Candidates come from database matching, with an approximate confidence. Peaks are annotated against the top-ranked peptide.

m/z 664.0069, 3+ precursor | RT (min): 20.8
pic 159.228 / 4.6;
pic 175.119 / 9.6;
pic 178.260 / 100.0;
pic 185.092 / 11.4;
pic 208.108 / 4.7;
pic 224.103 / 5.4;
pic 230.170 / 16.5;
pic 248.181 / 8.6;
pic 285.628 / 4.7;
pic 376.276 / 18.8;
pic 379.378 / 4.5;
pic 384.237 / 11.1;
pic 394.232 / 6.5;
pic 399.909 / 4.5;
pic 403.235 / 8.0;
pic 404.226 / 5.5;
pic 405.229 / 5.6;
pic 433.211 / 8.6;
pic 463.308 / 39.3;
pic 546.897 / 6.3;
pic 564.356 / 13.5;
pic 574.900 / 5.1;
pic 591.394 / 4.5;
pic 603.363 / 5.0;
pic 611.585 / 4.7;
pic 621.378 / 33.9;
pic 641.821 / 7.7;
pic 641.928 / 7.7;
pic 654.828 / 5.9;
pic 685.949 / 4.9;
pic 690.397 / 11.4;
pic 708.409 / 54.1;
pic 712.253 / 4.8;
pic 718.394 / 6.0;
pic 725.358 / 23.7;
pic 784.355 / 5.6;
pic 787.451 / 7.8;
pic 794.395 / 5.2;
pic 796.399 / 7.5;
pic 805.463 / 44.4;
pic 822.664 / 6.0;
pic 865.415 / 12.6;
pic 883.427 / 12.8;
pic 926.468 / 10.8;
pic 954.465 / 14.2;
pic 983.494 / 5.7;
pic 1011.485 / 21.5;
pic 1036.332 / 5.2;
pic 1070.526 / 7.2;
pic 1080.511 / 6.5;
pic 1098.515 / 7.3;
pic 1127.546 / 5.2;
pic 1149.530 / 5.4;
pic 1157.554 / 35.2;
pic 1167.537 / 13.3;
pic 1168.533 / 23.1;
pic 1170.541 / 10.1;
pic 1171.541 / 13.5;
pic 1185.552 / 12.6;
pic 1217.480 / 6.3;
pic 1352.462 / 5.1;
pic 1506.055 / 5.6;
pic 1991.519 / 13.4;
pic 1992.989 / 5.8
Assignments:
376.276 → y1
463.308 → y2
564.356 → y3
621.378 → y4
708.409 → y5
805.463 → y6
403.235 → y6 2+
384.237 → b3
725.358 → b6
796.399 → b7
883.427 → b8
954.465 → b9
1011.485 → b10
1098.515 → b11
1185.552 → b12
603.363 → y4-H2O
690.397 → y5-H2O
787.451 → y6-H2O
394.232 → y6-H2O 2+
865.415 → b8-H2O
433.211 → b8-H2O 2+
1080.511 → b11-H2O
1167.537 → b12-H2O
1168.533 → b12-NH3
926.468 → a9
983.494 → a10
1070.526 → a11
1157.554 → a12
185.092 → internal SP
230.170 → whole tag
Candidate: VQRPEDASAGSSPSGTSK[TMT6plex] [confident]
PTMs: a TMT 6/10/11-plex tag on K18
Molecular formula: C78[13C]4H137N24[15N]O32
Calculated monoisotopic mass: 1988.9966 Da
Mass error: +1.1 ppm
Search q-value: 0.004
Organism: Cricetulus griseus
Observed mass: 1988.999 Da

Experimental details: The sample originates from Cricetulus griseus. The sample: tmt channels: CHO-K1-IgG cells, CHL-YN-IgG cells, lung tissue (triplicates); fraction: 23. Enzyme: trypsin. MS instrument: Orbitrap Fusion Lumos | fragmentation: HCD.